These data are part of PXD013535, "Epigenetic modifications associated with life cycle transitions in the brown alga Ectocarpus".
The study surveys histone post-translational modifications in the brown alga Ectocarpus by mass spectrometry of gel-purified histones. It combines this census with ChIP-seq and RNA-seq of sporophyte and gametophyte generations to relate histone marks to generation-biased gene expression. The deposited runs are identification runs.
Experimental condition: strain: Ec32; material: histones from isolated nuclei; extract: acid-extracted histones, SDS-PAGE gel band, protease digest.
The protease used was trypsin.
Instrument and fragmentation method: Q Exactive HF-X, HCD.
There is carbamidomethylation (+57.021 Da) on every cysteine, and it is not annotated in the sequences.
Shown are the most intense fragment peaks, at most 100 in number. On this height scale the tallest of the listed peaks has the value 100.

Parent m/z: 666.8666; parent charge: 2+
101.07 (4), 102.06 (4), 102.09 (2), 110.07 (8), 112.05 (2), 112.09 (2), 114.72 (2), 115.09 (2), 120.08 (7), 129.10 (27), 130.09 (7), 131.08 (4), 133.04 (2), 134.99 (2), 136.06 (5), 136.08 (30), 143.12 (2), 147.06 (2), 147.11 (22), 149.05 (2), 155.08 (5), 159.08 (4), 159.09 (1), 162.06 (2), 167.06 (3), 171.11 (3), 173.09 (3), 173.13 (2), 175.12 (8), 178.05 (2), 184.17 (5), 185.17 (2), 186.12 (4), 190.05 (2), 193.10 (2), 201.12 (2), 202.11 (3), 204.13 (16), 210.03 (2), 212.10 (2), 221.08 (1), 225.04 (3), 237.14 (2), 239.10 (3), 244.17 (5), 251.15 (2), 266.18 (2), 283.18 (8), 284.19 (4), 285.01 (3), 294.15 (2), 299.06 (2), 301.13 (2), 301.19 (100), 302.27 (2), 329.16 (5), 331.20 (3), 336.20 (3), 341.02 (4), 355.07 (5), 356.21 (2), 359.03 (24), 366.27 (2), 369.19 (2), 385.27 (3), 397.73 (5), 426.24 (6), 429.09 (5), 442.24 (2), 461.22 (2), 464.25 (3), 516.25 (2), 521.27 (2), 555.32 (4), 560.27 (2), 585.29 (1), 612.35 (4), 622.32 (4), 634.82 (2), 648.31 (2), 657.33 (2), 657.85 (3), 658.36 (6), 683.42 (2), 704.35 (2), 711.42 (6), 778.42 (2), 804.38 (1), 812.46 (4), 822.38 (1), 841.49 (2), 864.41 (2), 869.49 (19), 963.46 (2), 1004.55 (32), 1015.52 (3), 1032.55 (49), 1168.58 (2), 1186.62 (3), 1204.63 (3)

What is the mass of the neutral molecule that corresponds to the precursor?
The neutral mass is 1331.719 Da, from (m/z − 1.00728) × 2.

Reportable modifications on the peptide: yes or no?
No modifications to list.

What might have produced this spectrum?
RGDLIGVTGYPGK
Estimated probability: 99%

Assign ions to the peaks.
y1: 147.11
y2: 204.13
y3: 301.19
y4: 464.25
y5: 521.27
y6: 622.32
y8: 778.42
b3: 329.16
b4: 442.24
b5: 555.32
b6: 612.35
b7: 711.42
b7++: 356.21
b8: 812.46
b9: 869.49
b10: 1032.55
b12: 1186.62
y1-H2O: 129.10
y1-NH3: 130.09
y2-H2O: 186.12
y3-H2O: 283.18
b8-H2O++: 397.73
b9-H2O++: 426.24
b10-NH3: 1015.52
a7: 683.42
a9: 841.49
a10: 1004.55
precursor-NH3++: 658.36
int(TG-CO): 131.08
int(IG-CO): 143.12
int(PG): 155.08
int(TG): 159.08
int(IG): 171.11
int(VT-CO): 173.13
int(VT): 201.12
Imm-R-NH3: 112.09
Imm-Y: 136.08

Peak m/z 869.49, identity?
The ion b9 accounts for m/z 869.49: the first 9 residues (RGDLIGVTG), charge 1+.

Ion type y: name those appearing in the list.
y1, y2, y3, y4, y5, y6 and y8.